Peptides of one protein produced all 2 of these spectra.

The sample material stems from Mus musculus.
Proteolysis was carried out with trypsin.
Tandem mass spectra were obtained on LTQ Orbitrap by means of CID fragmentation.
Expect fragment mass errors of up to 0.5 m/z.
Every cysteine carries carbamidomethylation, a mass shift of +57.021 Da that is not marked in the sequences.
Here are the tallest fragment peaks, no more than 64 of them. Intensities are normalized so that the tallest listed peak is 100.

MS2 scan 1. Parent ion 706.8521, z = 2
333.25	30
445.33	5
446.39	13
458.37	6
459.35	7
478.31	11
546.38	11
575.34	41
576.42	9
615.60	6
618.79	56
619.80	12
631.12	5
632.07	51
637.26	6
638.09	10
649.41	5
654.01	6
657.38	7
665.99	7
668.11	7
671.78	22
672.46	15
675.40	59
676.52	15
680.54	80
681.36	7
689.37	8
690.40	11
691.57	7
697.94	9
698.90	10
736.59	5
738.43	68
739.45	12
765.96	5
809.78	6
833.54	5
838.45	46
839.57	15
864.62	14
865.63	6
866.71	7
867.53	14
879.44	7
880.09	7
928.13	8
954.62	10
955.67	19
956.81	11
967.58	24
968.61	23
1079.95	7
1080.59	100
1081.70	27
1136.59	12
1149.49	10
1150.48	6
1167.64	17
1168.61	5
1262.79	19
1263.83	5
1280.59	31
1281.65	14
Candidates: {"LYPATEYEISLN": "almost certain, 99%"}
What each peak is:
  1080.59 b9
  738.43 y6
  675.40 b6
  838.45 b7
  575.34 y5
  1280.59 b11
  333.25 y3
  1081.70 b9 13C
  967.58 b8
  1262.79 b11-18
  1167.64 b10
  839.57 b7 13C
  676.52 b6 13C
  867.53 y7
  446.39 y4
  1136.59 y10
  739.45 y6 13C
  546.38 b5
  697.94 prec-18^2+
  576.42 y5 13C
  657.38 b6-18
  1263.83 b11-18 13C
  445.33 b4
  1168.61 b10 13C

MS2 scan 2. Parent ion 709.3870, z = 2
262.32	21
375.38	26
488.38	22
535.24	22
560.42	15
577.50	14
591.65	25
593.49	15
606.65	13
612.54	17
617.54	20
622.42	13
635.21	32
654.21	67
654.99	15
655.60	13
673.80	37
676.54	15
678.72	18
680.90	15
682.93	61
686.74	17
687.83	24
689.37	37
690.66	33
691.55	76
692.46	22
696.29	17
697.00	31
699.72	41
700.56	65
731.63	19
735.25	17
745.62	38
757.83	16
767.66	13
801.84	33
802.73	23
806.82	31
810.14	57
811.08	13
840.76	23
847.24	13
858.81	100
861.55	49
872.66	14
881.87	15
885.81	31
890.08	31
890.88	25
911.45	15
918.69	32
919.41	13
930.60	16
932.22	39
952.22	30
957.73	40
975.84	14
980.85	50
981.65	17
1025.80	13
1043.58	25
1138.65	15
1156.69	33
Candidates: {"ASSSQVLQELLSR": "almost certain, 99%"}
What each peak is:
  858.81 y7
  700.56 prec-18^2+
  957.73 y8
  745.62 y6
  1156.69 b11
  375.38 y3
  1043.58 b10
  840.76 y7-18
  488.38 y4
  262.32 y2
  617.54 y5
  930.60 b9
  560.42 b6
  1138.65 b11-18
  655.60 b7-18
  1025.80 b10-18

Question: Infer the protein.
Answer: Tenascin-R (Tnr, Q8BYI9).

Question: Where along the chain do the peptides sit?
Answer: ASSSQVLQELLSR (128-140), LYPATEYEISLN (923-934).

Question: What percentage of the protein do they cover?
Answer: The covered part amounts to 25 of 1358 residues (2%).